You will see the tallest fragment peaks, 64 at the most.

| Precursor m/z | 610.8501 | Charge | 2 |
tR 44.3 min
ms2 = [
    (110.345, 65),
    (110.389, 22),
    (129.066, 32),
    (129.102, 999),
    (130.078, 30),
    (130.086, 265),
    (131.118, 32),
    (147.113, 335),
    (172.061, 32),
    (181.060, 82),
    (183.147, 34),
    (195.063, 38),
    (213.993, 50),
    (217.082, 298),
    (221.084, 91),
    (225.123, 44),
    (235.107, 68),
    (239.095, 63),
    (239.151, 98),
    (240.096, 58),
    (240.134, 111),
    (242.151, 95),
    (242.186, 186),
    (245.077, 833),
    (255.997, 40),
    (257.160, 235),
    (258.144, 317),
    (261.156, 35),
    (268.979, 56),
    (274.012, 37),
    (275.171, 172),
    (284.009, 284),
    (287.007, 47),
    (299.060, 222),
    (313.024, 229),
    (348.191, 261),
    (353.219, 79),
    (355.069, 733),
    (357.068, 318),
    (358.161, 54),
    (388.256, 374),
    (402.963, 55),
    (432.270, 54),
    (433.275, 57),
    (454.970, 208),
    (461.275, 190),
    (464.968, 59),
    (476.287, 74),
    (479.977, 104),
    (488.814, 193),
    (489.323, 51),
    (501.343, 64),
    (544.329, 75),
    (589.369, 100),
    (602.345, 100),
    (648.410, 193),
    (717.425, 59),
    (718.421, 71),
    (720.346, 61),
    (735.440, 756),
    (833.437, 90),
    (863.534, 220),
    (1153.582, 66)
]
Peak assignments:
147.11: y1+ +K
275.17: y2+ +Q
388.26: y3+ +L
501.34: y4+ +I
648.41: y5+ +F
735.44: y6+ +S
863.53: y7+ +K
432.27: y7++
488.81: y8++ +L
245.08: b2+ +DE
358.16: b3+ +L
720.35: b6+ +KSF
833.44: b7+ +I
129.10: y1-H2O+
130.09: y1-NH3+
257.16: y2-H2O+
258.14: y2-NH3+
717.43: y6-H2O+
718.42: y6-NH3+
544.33: y9-H2O++
217.08: a2+
602.35: p-NH3++
235.11: SF internal
242.15: LQ internal
242.19: LK internal
348.19: SFI internal
461.28: SFIL internal
476.29: LKSF internal
Top hit: DELKSFILQK (99%)
PTMs: none | Chemical formula: C56H93N13O17 | Mass error: +3.6 ppm | Share of listed intensity explained: 65% | From protein: CUE domain-containing protein 2 (CUEDC2, Q9H467) | Position in protein: 210-219 | Organism: Homo sapiens | Residues whose order the peaks leave open: D1-E2

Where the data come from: The sample was sourced from Homo sapiens. Proteins were proteolysed with trypsin. Fragmentation technique: HCD.